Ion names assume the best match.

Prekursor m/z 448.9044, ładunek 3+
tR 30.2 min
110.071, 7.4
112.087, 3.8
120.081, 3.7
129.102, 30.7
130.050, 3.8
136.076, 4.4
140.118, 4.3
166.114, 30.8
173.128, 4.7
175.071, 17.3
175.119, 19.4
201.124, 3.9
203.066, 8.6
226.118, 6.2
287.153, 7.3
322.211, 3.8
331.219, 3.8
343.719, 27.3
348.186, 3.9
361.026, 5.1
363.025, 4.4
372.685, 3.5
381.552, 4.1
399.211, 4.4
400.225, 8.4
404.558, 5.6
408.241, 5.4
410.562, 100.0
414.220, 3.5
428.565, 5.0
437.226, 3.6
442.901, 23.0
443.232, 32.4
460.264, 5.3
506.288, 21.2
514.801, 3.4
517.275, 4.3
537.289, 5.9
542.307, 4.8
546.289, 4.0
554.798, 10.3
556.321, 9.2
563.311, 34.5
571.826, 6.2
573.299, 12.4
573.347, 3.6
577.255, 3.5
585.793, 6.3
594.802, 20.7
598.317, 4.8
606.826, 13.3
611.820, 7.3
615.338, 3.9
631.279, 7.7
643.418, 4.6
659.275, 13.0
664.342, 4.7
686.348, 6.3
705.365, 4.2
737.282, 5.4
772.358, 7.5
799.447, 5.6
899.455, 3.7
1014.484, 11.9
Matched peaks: imm R-NH3 = 112.087, y2²⁺ = 166.114, a2 = 175.071, y1 = 175.119, b2 = 203.066, y2 = 331.219, y5²⁺ = 343.719, y9³⁺ = 381.552, y6²⁺ = 408.241, y10³⁺ = 410.562, precursor-H2O³⁺ = 442.901, precursor-H2O³⁺ 13C = 443.232, y3 = 460.264, y8-NH3²⁺ = 506.288, y8²⁺ = 514.801, y4-NH3 = 556.321, y9-NH3²⁺ = 563.311, y9²⁺ = 571.826, y4 = 573.347, b10²⁺ = 585.793, y10-NH3²⁺ = 606.826, y10²⁺ = 615.338, a6 = 631.279, b6 = 659.275, b7 = 772.358, b9 = 1014.484
Peptide call: DSNGREILERR
How sure: near certain
Modified residues: none | Molecular formula: C53H93N21O20 | Monoisotopic mass: 1343.6906 Da | Error: +0.6 ppm | Intensity explained: 64% | Taxon: Homo sapiens | Order not shown by the fragments: G4-R5

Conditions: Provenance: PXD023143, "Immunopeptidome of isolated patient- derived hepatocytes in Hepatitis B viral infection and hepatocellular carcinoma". Taxonomy: Homo sapiens. Experimental condition: extract: HLA-I bound peptides (immunoprecipitation). The analysis was done without digesting the sample with a protease. Spectra from Orbitrap Fusion Lumos, fragmentation method HCD.